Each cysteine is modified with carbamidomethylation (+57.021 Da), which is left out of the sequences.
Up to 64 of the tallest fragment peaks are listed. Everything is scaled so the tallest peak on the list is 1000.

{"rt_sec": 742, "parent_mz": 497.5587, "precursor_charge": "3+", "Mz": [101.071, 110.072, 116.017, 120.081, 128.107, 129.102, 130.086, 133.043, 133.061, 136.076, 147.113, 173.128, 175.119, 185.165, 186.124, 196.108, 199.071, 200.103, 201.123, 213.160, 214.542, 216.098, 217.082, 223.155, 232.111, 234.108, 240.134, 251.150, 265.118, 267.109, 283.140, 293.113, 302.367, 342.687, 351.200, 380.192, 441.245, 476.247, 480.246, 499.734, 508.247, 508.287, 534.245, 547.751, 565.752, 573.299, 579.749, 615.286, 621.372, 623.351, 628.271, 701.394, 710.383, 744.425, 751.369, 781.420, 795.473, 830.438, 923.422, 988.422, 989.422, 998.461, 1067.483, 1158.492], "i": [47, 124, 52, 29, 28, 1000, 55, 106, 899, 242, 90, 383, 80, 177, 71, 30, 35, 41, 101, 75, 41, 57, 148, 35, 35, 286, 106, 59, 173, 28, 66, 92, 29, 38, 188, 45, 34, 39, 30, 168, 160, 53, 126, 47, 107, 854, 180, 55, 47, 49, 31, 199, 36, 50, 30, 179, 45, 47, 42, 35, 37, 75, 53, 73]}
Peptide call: KIEHLM[Oxidation]DDCVTN (confident, 99%)
Modified residues: oxidation on M6
Formula: C60H99N17O23S2
Theoretical neutral mass: 1489.6541 Da
Error: +0.1 ppm
Backbone bonds with an ion: 6 of 11
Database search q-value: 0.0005
Neutral mass: 1489.654 Da
Specificity: one end was not made by the enzyme
Fragment annotation: 133.061 y1, 234.108 y2, 508.287 b4, 621.372 b5, 998.461 b8, 499.734 b8^2, 1158.492 b9, 579.749 b9^2, 216.098 y2-H2O, 217.082 y2-NH3, 380.192 int(IEH), 110.072 H immonium, 133.043 C(cam) immonium

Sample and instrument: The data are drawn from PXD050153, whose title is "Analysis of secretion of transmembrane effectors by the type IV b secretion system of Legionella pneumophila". Taxon: Legionella pneumophila. Enzyme: trypsin. Run on Q Exactive, fragmented with HCD.